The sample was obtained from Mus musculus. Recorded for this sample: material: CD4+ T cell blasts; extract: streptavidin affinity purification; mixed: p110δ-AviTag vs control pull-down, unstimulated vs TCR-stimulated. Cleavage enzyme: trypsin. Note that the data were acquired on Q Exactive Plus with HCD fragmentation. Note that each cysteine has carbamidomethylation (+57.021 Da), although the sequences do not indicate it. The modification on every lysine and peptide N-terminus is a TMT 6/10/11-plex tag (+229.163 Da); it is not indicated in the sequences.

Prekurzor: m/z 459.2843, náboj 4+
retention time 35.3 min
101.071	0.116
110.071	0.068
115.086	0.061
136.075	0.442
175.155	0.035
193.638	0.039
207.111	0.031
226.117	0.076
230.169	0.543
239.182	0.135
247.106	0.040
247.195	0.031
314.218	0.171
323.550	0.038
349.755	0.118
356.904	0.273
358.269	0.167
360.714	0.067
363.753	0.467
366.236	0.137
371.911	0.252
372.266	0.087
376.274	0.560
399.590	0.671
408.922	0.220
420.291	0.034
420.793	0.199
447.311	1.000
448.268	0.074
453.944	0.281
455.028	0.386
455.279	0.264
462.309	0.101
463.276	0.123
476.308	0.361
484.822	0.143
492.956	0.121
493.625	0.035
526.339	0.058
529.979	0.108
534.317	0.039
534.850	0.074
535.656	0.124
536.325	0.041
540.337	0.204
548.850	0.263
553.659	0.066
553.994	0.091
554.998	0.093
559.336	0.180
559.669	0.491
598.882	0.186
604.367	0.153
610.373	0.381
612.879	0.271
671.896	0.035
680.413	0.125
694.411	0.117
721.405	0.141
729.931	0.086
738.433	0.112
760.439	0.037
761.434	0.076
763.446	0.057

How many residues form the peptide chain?
9 residues.

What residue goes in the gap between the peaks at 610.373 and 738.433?
Gap of 128.060 observed, consistent with residue mass 128.059 for glutamine (Q).

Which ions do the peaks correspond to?
376.274 [y1], 447.311 [y2], 610.373 [y3], 738.433 [y4], 193.638 [b1^2], 372.266 [b2^2], 420.793 [b3^2], 484.822 [b4^2], 323.550 [b4^3], 548.850 [b5^2], 366.236 [b5^3], 612.879 [b6^2], 408.922 [b6^3], 694.411 [b7^2], 463.276 [b7^3], 729.931 [b8^2], 721.405 [y4-17], 363.753 [b2-17^2], 476.308 [b4-17^2], 540.337 [b5-17^2], 604.367 [b6-17^2], 455.028 [prec-17^4], 226.117 [int. PQ], 101.071 [immonium Q], 136.075 [immonium Y], 230.169 [whole tag], 455.279 [prec-17^4 iso1]

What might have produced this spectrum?
RKPQQQYAK (prob. 0.99)